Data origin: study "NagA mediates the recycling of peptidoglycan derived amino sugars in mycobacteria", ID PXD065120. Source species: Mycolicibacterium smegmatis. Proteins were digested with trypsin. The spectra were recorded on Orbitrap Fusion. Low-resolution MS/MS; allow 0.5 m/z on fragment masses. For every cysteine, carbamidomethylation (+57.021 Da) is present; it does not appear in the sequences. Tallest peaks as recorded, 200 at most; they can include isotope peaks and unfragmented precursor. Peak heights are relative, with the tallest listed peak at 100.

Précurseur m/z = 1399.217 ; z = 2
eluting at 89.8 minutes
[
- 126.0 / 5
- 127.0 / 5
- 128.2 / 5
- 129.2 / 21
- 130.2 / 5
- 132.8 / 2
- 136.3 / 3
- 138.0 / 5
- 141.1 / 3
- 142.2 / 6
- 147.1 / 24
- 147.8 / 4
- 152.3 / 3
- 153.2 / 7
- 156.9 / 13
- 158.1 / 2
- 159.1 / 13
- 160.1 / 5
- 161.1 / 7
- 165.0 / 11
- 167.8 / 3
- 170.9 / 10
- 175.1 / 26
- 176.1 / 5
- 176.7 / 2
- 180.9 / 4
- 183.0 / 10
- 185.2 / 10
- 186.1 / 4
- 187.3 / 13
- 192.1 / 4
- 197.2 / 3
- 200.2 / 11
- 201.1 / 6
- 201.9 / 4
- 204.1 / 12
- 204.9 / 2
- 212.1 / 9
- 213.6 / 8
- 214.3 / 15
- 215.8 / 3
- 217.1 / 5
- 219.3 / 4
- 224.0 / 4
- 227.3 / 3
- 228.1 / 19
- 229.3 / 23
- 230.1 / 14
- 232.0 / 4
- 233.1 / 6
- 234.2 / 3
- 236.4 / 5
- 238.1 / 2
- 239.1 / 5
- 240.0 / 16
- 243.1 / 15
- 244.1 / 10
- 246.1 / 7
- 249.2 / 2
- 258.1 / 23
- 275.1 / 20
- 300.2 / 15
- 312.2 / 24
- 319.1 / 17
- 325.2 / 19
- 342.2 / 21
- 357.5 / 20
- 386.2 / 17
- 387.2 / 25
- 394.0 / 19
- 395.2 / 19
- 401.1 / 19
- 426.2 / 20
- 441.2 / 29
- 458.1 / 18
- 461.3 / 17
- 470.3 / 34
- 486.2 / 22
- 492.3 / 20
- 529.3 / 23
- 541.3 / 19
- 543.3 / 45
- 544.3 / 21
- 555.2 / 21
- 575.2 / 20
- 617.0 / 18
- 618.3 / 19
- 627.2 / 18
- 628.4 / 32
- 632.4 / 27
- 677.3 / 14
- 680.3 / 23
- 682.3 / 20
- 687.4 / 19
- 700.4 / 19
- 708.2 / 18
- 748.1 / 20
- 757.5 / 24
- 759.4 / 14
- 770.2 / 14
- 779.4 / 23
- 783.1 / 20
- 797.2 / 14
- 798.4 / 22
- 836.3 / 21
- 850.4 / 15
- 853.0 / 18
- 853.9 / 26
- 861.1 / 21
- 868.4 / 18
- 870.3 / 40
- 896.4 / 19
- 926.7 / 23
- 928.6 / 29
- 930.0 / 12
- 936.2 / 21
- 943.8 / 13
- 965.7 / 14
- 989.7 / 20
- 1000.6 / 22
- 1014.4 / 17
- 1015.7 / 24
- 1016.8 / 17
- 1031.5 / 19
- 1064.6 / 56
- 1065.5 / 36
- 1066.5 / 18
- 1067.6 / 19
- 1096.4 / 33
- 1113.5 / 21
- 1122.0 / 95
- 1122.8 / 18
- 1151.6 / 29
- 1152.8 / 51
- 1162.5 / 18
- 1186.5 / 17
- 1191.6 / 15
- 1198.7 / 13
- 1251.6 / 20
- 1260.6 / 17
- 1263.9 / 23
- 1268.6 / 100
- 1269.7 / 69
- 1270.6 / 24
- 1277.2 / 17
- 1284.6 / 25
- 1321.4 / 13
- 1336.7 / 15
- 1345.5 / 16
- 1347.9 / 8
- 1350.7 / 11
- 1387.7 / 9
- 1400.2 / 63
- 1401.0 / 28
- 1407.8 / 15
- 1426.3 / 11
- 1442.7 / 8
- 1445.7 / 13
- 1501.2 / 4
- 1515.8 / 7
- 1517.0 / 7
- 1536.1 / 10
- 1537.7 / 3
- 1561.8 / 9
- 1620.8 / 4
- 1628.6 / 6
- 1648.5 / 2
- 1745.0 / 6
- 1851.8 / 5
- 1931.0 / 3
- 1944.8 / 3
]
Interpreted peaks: immonium W 159.1; y1 175.1; b2-H2O 197.2; y2-H2O 258.1; b4 387.2; b5 or y4 486.2; a6 529.3; y5 543.3; y5 isotope 544.3; b9-H2O 850.4; b9 868.4; y19(2+) 965.7; y11 1064.6; y11 isotope 1065.5; y12 1151.6; y14 1387.7; y16 1515.8; b19 1944.8
Sequence: LTGDVAPDVWEVAGHVSPNPGGVGPLTR (confidence 90%)
Mods: none
Molecular formula: C124H193N35O39
Theoretical neutral mass: 2796.4195 Da
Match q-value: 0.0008
From protein: Bifunctional protein FolD (folD, A0QSY5)
Order taken from the database: L1-D4, V5-V9, W10-V12, A13-G14, H15-V16, P18-N19, P20-V23, G24-T27